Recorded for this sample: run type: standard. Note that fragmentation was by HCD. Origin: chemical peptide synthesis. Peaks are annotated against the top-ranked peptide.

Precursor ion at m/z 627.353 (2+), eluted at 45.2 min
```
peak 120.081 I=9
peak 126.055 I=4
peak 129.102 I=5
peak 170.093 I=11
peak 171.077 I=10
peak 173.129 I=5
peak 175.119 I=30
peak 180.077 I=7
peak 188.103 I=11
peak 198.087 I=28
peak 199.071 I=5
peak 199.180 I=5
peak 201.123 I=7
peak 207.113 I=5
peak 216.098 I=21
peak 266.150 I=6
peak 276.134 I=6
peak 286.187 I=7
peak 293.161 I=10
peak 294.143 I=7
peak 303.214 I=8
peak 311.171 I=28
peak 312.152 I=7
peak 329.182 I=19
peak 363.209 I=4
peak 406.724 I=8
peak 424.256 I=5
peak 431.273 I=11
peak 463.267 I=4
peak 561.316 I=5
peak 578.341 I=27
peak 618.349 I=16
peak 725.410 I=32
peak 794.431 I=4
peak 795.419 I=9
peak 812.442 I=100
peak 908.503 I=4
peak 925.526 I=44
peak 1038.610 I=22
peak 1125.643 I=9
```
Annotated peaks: imm. F = 120.081, int(SL-CO) = 173.129, y1 = 175.119, a2 = 188.103, b2-H2O = 198.087, b2-NH3 = 199.071, int(SL) = 201.123, b2 = 216.098, int(FQ) = 276.134, y2-NH3 = 286.187, y2 = 303.214, b3-H2O = 311.171, b3-NH3 = 312.152, b3 = 329.182, y5^2+ = 363.209, y6^2+ = 406.724, b4-H2O = 424.256, y3 = 431.273, y7^2+ = 463.267, y4-NH3 = 561.316, y4 = 578.341, parent-H2O^2+ = 618.349, y5 = 725.410, y6-H2O = 794.431, y6-NH3 = 795.419, y6 = 812.442, y7-NH3 = 908.503, y7 = 925.526, y8 = 1038.610, y9 = 1125.643
Candidates:
  QSLLSFFQKR: 99%
Share of listed intensity explained: 88%
Backbone bonds with an ion: 9 of 9
Observed mass: 1252.691 Da
Stretches of unproven order: none